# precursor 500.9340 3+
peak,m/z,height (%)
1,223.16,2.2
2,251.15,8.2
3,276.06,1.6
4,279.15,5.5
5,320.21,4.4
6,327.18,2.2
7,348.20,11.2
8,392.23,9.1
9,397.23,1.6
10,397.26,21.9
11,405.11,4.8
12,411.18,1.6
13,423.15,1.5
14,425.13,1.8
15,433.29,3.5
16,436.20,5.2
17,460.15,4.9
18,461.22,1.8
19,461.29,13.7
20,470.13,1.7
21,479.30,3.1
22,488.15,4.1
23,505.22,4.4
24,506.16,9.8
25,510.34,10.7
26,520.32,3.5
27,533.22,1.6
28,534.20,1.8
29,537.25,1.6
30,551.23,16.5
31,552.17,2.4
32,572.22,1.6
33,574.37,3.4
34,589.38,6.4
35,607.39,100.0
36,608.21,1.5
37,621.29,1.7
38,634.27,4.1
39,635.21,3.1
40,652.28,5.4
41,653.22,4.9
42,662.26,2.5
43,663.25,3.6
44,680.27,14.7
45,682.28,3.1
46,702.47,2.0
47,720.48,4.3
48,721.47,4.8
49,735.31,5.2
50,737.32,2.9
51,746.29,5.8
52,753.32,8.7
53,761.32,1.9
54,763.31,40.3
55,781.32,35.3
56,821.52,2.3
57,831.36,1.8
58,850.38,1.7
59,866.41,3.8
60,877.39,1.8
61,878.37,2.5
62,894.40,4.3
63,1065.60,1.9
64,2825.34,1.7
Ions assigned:
- y3, 397.26
- y4, 510.34
- y5, 607.39
- y6, 720.48
- y7, 821.52
- y9, 1065.60
- b3, 436.20
- b4, 551.23
- b5, 680.27
- b6, 781.32
- b7, 894.40
- b4-NH3, 534.20
- b5-H2O, 662.26
- b5-NH3, 663.25
- b6-H2O, 763.31
- a5, 652.28
- a6, 753.32
- a7, 866.41
- int. IH-CO, 223.16
- int. IH, 251.15
- int. C[Carbamidomethyl]D, 276.06
- int. PIH, 348.20
- int. C[Carbamidomethyl]DE, 405.11
- int. LPIH, 461.29
- int. C[Carbamidomethyl]DET, 506.16
- int. FC[Carbamidomethyl]DE, 552.17
ID: KFC[Carbamidomethyl]DETLPIHLK
Assignment confidence: near certain
Next best: none close
Molecular formula: C68H109N17O19S
Theoretical neutral mass: 1499.7806 Da
Mass error: -0.3 ppm
Matched intensity: 74%
Bond coverage: 7 of 11
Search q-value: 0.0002
Observed mass: 1499.780 Da
Order not fixed by the main ion series: K1-C3, H10-K12

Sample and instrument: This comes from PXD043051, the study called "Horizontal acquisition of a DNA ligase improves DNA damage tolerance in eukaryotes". In terms of species, the sample is from Adineta vaga. Sample conditions: material: whole animal soluble protein extract. Protease for the digest: trypsin. The mass spectrometer was timsTOF Pro.